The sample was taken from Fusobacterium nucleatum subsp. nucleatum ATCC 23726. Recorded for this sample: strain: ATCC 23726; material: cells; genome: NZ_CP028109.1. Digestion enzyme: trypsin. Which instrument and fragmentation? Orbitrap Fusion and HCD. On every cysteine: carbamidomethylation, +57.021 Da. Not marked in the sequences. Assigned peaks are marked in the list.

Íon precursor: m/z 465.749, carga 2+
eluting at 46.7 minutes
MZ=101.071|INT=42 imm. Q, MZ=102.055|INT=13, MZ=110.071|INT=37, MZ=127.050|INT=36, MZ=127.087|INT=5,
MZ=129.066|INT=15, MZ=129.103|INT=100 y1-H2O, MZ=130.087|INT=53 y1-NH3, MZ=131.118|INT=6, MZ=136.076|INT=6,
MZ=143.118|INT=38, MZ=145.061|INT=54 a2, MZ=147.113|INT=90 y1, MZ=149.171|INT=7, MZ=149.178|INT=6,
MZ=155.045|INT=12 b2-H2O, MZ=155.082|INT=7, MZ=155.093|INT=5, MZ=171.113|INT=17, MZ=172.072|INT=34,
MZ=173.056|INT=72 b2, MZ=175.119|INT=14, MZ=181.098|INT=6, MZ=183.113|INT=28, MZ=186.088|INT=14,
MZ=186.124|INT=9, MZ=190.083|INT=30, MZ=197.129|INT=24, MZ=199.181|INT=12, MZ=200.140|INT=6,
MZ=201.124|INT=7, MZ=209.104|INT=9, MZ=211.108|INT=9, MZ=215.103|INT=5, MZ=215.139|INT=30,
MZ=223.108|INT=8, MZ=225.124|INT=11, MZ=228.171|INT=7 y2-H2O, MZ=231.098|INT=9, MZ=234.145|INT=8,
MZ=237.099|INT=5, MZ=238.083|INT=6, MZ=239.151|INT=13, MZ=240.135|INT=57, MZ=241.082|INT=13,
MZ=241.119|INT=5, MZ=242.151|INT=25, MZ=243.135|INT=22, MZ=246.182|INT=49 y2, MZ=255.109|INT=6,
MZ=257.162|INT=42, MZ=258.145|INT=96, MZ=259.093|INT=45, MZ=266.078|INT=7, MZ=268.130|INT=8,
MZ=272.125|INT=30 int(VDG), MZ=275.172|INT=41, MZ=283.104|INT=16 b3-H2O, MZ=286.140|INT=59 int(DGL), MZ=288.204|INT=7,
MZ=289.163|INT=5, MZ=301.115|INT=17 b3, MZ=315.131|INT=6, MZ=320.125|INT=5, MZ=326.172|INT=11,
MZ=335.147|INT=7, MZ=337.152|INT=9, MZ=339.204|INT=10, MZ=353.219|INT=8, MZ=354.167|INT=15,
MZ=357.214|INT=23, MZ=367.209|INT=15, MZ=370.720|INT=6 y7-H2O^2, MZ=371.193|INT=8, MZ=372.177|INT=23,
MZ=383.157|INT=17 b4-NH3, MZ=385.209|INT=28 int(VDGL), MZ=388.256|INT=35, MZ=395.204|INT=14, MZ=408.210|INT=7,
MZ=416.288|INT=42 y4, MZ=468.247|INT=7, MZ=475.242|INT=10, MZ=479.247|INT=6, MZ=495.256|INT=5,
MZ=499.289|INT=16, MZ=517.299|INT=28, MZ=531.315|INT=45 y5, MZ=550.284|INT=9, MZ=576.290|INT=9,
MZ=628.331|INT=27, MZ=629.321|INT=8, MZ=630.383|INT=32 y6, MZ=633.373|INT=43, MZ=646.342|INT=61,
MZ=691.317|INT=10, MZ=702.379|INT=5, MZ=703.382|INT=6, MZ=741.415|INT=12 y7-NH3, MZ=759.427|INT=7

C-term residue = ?
K, lysine.

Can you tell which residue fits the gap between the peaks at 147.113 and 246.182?
gap=99.069; residue=valine (V); residue mass=99.068

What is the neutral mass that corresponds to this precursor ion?
It is 929.483 Da, since (m/z − 1.00728) × 2 gives that value.

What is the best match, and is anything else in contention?
1. N(+0.98)GQVDGLVK (0.90)
2. NGQ(+0.98)VDGLVK (0.05)
Localization is not certain.